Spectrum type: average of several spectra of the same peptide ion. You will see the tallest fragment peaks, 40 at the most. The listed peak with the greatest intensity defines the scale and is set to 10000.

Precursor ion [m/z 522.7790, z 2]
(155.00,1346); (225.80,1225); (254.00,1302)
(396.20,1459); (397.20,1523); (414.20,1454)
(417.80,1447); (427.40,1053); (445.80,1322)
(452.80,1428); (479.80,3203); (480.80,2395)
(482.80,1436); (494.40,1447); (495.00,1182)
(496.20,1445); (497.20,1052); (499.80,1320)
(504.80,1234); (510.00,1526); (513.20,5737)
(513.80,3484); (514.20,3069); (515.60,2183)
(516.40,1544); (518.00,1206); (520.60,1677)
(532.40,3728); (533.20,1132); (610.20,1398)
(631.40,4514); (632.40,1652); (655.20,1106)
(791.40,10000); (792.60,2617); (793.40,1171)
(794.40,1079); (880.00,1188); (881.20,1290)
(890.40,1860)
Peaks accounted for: b2+ (155.00), b3+ (254.00), b4-H2O+ or y7++ (396.20), b4+ (414.20), y8++ (445.80), y9++ (494.40), b5+ (513.20), precursor-H2O++ (513.80), y5+ (532.40), b6-NH3+ (610.20), y6+ (631.40), y6+ isotope (632.40), y7+ (791.40), y7+ isotope (792.60), y8+ (890.40)
Proposed peptide: GPVC[+57.0215]VNTGLK
How sure: firm
Explained intensity: 53%
Cleavages seen: 5 of 9
Species: Danio rerio

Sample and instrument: Sample from Danio rerio. Fragmentation used: CID. Fragment m/z values are accurate only to about 0.5.